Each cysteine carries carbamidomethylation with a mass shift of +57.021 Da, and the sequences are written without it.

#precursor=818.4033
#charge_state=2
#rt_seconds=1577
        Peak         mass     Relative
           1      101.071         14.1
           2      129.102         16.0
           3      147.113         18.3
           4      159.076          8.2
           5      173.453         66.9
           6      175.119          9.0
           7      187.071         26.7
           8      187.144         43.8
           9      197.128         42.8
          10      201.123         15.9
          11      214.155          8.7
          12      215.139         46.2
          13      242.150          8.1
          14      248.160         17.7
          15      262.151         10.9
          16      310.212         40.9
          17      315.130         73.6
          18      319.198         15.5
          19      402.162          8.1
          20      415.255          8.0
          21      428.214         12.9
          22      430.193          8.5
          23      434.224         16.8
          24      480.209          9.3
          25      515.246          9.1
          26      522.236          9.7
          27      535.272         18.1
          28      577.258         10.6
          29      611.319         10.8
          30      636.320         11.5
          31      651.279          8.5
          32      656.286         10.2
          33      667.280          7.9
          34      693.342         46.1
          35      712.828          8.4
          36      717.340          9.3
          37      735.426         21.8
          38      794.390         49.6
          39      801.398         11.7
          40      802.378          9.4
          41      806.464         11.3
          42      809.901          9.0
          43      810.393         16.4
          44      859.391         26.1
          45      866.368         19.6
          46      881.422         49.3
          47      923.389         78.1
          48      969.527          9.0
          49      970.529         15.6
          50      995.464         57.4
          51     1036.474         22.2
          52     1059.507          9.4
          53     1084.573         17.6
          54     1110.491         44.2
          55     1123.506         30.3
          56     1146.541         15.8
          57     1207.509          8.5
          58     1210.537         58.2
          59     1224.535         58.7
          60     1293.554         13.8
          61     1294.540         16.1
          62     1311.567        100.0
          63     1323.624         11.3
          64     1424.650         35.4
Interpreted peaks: y1 175.12, b6 667.28, y7 735.43, y8 806.46, y9 969.53
Assignment: VNSDHNYAPLHAAAR
ID confidence: 0.90
Chemical formula: C70H106N24O22; Calculated monoisotopic mass: 1634.7914 Da; Mass error: +0.4 ppm; Explained intensity: 4%; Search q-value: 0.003; Source protein: NADH-ubiquinone oxidoreductase chain G (SMUL_0201, A0AA86DX19); Species: Sulfurospirillum multivorans
Probable second peptide in the scan: GEQISSIGSQEM[+15.9949]NNK (2+, m/z 819.38): y1 147.11, b2 187.07, b3 315.13, b4 428.21, b5 515.25, y4 522.24, y5 651.28, y7 866.37, y8 923.39, y9 1036.47, y10 1123.51, y11 1210.54, y12 1323.62

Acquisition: The study's record names Sulfurospirillum multivorans and Sulfurospirillum cavolei NBRC 109482. The sample: material: cells; extract: crude extract, short SDS gel cleanup. Protease: trypsin. Spectra were acquired by HCD fragmentation; the instrument was Orbitrap Fusion.